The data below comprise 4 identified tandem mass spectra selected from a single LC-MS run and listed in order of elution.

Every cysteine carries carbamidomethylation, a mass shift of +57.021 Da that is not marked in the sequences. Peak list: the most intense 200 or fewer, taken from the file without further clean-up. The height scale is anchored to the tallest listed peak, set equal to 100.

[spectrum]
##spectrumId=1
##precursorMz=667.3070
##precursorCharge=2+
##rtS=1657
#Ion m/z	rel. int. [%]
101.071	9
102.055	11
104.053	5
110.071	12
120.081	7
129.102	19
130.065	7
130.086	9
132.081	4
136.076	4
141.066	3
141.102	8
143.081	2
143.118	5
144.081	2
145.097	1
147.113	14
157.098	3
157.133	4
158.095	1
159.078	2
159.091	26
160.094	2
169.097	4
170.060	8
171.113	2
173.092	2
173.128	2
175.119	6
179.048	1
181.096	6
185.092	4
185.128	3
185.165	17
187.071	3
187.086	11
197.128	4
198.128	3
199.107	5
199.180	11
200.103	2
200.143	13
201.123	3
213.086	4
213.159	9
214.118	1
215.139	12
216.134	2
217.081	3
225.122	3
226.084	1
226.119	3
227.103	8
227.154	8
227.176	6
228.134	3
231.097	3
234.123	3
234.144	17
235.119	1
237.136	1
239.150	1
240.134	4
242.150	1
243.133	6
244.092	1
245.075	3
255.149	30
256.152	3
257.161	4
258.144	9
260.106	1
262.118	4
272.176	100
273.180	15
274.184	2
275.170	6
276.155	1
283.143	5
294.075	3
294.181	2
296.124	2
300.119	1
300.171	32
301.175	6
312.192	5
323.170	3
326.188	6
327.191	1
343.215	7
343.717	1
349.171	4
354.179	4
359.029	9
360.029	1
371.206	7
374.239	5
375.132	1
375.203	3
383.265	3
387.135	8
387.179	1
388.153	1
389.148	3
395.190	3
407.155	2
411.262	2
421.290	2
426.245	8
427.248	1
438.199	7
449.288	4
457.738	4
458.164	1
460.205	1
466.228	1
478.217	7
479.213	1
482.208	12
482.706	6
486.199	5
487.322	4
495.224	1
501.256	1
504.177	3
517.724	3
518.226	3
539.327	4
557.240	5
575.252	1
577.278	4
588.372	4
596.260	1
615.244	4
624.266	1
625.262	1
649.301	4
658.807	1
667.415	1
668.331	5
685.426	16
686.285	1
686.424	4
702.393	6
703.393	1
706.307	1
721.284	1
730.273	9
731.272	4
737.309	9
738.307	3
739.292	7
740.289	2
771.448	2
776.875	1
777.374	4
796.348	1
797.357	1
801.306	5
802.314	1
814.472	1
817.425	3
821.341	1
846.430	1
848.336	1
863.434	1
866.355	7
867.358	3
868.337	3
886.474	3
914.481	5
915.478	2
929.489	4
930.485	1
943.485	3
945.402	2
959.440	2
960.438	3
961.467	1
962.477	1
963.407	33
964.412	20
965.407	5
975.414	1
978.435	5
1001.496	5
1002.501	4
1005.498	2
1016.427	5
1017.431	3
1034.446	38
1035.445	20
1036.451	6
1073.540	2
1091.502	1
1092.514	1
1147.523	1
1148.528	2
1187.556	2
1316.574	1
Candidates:
1) WIAPECVEDSK - almost certain
Molecular formula: C58H88N14O20S; Calculated monoisotopic mass: 1332.6020 Da; Source protein: Tyrosine-protein kinase JAK1 (JAK1, P23458); Order not shown by the fragments: none
What each peak is:
  272.176 a2+
  1034.446 y9+
  963.407 y8+
  300.171 b2+
  159.091 imm. W
  964.412 y8+ 13C
  1035.445 y9+ 13C
  129.102 y1-H2O+
  234.144 y2+
  273.180 a2+ 13C
  147.113 y1+
  482.208 y8++
  102.055 imm. E
  730.273 internal PECVED
  130.086 y1-NH3+
  737.309 y6+
  387.135 internal PEC
  866.355 y7+
  343.215 a3+
  478.217 y4+
  371.206 b3+
  482.706 y8++ 13C
  301.175 b2+ 13C
  1036.451 y9+ 13C2
  965.407 y8+ 13C2
  486.199 internal PECV
  1016.427 y9-H2O+
  577.278 y5+
  615.244 internal PECVE
  731.272 internal PECVED 13C
  349.171 y3+
  1017.431 y9-H2O+ 13C
  504.177 internal CVED
  517.724 y9++
  867.358 y7+ 13C
  389.148 internal ECV
  518.226 y9++ 13C
  738.307 y6+ 13C
  160.094 imm. W 13C
  274.184 a2+ 13C2
  945.402 y8-H2O+
  216.134 y2-H2O+
  460.205 y4-H2O+
  848.336 y7-H2O+
  1147.523 y10+

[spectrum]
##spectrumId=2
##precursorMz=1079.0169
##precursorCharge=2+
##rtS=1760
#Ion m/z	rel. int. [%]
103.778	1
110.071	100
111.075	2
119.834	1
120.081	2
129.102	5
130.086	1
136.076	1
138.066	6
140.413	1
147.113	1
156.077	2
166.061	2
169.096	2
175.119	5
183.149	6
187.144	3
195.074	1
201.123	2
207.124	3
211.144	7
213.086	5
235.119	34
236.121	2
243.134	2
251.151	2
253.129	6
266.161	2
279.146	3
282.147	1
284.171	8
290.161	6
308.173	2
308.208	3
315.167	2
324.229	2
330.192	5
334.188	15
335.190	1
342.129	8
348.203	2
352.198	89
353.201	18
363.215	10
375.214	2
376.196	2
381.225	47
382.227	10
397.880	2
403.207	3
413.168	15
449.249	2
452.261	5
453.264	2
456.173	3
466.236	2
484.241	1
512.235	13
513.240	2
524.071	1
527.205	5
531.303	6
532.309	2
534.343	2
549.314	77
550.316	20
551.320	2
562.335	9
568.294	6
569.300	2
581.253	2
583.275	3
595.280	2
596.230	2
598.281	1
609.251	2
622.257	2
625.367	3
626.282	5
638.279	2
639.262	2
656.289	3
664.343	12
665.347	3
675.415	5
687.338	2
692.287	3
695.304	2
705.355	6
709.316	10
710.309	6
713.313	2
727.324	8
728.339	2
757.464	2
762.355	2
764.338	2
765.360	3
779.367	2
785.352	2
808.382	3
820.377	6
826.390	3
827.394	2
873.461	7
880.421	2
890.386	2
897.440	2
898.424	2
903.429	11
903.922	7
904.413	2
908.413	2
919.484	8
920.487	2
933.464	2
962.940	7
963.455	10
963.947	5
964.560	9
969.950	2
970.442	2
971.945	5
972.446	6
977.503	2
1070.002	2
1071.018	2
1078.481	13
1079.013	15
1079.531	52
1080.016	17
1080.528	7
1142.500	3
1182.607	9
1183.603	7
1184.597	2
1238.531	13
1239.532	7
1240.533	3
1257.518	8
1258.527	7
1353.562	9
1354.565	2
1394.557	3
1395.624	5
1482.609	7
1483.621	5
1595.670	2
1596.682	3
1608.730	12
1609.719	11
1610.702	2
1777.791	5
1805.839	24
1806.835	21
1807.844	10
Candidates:
1) TLHPLLEDGCIEDDPAPHK - almost certain
Molecular formula: C93H145N25O32S; Calculated monoisotopic mass: 2156.0208 Da; Source protein: E3 ubiquitin-protein ligase RNF213 (RNF213, Q63HN8); Order not shown by the fragments: T1-L2, G9-I11
What each peak is:
  110.071 imm. H
  352.198 b3+
  549.314 y5+
  381.225 y3+
  235.119 internal HP
  1805.839 y16+
  1806.835 y16+ 13C
  550.316 y5+ 13C
  353.201 b3+ 13C
  1079.013 parent++
  334.188 b3-H2O+
  1238.531 y11+
  664.343 y6+
  1608.730 b14+
  903.429 y16++
  1807.844 y16+ 13C2
  382.227 y3+ 13C
  963.455 y17-NH3++
  363.215 y3-H2O+
  562.335 b5+
  1353.562 y12+
  919.484 b8+
  284.171 y2+
  962.940 y17-H2O++
  1239.532 y11+ 13C
  211.144 internal PL
  1482.609 y13+
  183.149 internal PL-CO
  568.294 internal PLLED
  972.446 y17++ 13C
  675.415 b6+
  129.102 y1-H2O+
  213.086 internal DP
  971.945 y17++
  452.261 y4+
  1483.621 y13+ 13C
  187.144 a2+
  207.124 internal HP-CO
  1596.682 y14+ 13C
  403.207 internal PAPH
  1240.533 y11+ 13C2
  665.347 y6+ 13C
  551.320 y5+ 13C2
  1354.565 y12+ 13C
  324.229 internal PLL
  266.161 y2-H2O+
  111.075 imm. H 13C
  908.413 y8+
  236.121 internal HP 13C
  348.203 internal LHP
  762.355 y7-NH3+
  1595.670 y14+
  251.151 internal LH
  890.386 y8-H2O+
  453.264 y4+ 13C
  1070.002 parent-H2O++
  534.343 a5+
  779.367 y7+
  243.134 internal LE
  920.487 b8+ 13C
  569.300 internal PLLED 13C
  169.096 internal PA
  449.249 b4+
  335.190 b3-H2O+ 13C
  147.113 y1+
  130.086 y1-NH3+

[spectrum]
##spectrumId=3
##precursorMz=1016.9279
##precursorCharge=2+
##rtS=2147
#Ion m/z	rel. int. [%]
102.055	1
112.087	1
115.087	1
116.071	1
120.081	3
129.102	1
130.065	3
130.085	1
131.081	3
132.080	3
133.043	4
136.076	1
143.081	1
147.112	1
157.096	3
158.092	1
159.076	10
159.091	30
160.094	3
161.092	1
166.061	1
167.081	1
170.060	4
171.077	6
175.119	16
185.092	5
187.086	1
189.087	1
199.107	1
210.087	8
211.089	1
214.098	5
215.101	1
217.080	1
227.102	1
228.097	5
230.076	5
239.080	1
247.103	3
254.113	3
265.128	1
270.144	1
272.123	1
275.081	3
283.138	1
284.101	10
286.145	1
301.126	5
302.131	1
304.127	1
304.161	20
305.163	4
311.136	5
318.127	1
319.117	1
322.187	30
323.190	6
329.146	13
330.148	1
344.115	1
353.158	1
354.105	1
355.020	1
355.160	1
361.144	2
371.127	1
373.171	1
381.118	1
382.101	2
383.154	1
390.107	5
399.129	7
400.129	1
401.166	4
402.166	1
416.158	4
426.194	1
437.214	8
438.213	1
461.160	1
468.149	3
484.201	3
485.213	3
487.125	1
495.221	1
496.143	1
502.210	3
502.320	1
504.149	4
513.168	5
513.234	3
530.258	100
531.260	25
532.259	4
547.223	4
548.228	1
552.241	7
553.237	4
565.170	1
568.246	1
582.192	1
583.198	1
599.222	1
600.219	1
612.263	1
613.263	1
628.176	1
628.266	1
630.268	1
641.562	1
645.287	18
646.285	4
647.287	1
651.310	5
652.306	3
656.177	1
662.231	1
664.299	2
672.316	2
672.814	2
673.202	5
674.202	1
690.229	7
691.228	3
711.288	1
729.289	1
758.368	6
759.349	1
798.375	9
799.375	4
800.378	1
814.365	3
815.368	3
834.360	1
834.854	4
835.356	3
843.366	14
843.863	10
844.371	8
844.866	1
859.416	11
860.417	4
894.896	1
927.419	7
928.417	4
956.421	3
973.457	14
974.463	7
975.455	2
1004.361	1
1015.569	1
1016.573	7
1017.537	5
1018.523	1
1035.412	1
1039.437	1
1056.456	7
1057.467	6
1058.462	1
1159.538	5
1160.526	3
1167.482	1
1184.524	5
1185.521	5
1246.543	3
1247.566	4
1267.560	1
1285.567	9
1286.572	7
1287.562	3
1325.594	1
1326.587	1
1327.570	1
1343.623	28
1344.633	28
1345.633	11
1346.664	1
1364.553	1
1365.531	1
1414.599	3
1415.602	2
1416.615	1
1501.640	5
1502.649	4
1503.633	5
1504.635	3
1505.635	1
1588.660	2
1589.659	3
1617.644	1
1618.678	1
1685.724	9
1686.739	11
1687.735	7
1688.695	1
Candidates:
1) ASSTPSSETQEEFVDDFR as its M+1 isotope - highly likely
Molecular formula: C85H126N22O36; Calculated monoisotopic mass: 2030.8705 Da; Source protein: CAP-Gly domain-containing linker protein 1 (CLIP1, P30622); Order not shown by the fragments: A1-S2, S3-T4
What each peak is:
  322.187 y2+
  175.119 y1+
  843.366 y14++
  329.146 b4-H2O+
  1686.739 y14+ 13C
  843.863 y14++ 13C
  159.076 b2+
  1685.724 y14+
  1285.567 y10+
  798.375 y6+
  437.214 y3+
  844.371 y14++ 13C2
  1286.572 y10+ 13C
  1687.735 y14+ 13C2
  552.241 y4+
  927.419 y7+
  1056.456 y8+
  1057.467 y8+ 13C
  323.190 y2+ 13C
  651.310 y5+
  1184.524 y9+
  1185.521 y9+ 13C
  228.097 b3-H2O+
  1501.640 y12+
  1502.649 y12+ 13C
  799.375 y6+ 13C
  928.417 y7+ 13C
  401.166 internal PSSE
  834.854 y14-NH3++
  502.210 internal PSSET
  513.234 b6-H2O+
  835.356 y14-NH3++ 13C
  1589.659 y13+ 13C
  1414.599 y11+
  131.081 a2+
  254.113 internal PSS-H2O
  120.081 imm. F
  1415.602 y11+ 13C
  1588.660 y13+
  373.171 internal SSTP
  1167.482 y9-NH3+
  272.123 internal PSS
  1416.615 y11+ 13C2
  834.360 y14-H2O++
  112.087 imm. R-NH3
  438.213 y3+ 13C
  844.866 y14++ 13C3
  630.268 internal PSSETQ
  330.148 b4-H2O+ 13C
  1364.553 b13-NH3+
  1267.560 y10-H2O+
  800.378 y6+ 13C2
  402.166 internal PSSE 13C
  1058.462 y8+ 13C2
  1039.437 y8-NH3+
  426.194 b5-H2O+
  158.092 y1-NH3+
  102.055 imm. E
  318.127 internal SET
Looks chimeric with: WNDNCPSWNTIDPEER/2 at m/z 1016.93, with y2+ 304.161, b3+ 416.158, y4+ 530.258, y5+ 645.287, b5+ 690.229, y6+ 758.368, y7+ 859.416, y8+ 973.457, y9+ 1159.538, y11+ 1343.623

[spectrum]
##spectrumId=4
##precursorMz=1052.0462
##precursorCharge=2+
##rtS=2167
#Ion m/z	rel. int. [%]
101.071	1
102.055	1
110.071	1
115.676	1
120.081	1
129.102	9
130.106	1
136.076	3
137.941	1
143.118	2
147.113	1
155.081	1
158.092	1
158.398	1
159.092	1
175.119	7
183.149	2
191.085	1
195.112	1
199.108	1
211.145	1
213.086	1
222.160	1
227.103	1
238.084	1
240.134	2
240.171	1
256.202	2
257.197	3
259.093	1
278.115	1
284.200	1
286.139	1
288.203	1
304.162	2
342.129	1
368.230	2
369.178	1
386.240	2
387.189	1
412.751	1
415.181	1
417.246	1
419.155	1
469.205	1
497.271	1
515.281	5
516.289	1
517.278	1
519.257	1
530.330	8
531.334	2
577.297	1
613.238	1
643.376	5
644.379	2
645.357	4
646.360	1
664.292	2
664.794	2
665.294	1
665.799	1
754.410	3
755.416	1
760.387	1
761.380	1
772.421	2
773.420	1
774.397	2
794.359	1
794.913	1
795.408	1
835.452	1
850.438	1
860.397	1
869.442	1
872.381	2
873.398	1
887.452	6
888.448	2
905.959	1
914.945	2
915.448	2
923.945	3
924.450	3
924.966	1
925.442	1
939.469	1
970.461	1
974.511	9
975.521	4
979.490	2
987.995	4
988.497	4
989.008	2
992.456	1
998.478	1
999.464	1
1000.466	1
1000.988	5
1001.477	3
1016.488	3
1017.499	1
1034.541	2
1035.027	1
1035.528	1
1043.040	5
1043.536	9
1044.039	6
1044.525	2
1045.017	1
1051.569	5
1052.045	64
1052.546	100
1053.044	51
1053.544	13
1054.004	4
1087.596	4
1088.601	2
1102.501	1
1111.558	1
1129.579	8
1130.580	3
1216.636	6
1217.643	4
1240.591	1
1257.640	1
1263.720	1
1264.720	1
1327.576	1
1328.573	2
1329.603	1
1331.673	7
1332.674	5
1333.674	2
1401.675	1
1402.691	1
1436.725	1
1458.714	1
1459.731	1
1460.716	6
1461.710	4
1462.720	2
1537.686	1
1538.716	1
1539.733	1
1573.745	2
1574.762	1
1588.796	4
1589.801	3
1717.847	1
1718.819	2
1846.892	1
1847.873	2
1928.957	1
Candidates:
1) KKEEKEDEISLEDLIER - almost certain
Molecular formula: C89H151N23O35; Calculated monoisotopic mass: 2102.0743 Da; Source protein: Zinc finger CCCH domain-containing protein 15 (ZC3H15, Q8WU90); Order not shown by the fragments: S10-L11
What each peak is:
  1052.546 parent++ 13C
  1052.045 parent++
  1053.044 parent++ 13C2
  1053.544 parent++ 13C3
  1043.536 parent-NH3++
  974.511 y8+
  530.330 y4+
  1129.579 b9+
  175.119 y1+
  1331.673 y11+
  1460.716 y12+
  1044.039 parent-NH3++ 13C
  887.452 b7+
  1216.636 y10+
  1043.040 parent-H2O++
  643.376 b5+
  515.281 b4+
  1332.674 y11+ 13C
  1461.710 y12+ 13C
  1087.596 y9+
  988.497 a8+
  975.521 y8+ 13C
  645.357 y5+
  987.995 y16++
  1588.796 y13+
  1217.643 y10+ 13C
  1130.580 b9+ 13C
  923.945 y15++
  1016.488 b8+
  1589.801 y13+ 13C
  754.410 b6-H2O+
  257.197 b2+
  924.450 y15++ 13C
  888.448 b7+ 13C
  774.397 y6+
  772.421 b6+
  1088.601 y9+ 13C
  1573.745 b13+
  304.162 y2+
  368.230 b3-H2O+
  531.334 y4+ 13C
  914.945 y15-H2O++
  915.448 y15-H2O++ 13C
  644.379 b5+ 13C
  979.490 y16-NH3++
  1462.720 y12+ 13C2
  1333.674 y11+ 13C2
  386.240 b3+
  1846.892 y15+
  755.416 b6-H2O+ 13C
  1717.847 y14+
  1017.499 b8+ 13C
  1928.957 b16+
  417.246 y3+
  387.189 internal KEE
  1458.714 b12+
  646.360 y5+ 13C
  794.913 y13++
  497.271 b4-H2O+
  773.420 b6+ 13C
  369.178 internal KEE-H2O
  1000.466 b8-NH3+ 13C
  1111.558 b9-H2O+
  999.464 b8-NH3+
  795.408 y13++ 13C
  998.478 b8-H2O+
  869.442 b7-H2O+
  259.093 internal EE
  158.092 y1-NH3+
  240.171 b2-NH3+
  102.055 imm. E

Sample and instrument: The sample analysed here came from Homo sapiens. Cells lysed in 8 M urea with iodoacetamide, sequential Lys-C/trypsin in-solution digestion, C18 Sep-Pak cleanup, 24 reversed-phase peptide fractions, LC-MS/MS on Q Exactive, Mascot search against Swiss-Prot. Recorded for this sample: run type: fraction series; strain: HCCLM3; material: cells; health: hepatocellular carcinoma; method: Q Exactive, data-dependent LC-MS/MS. Fragmentation type: HCD.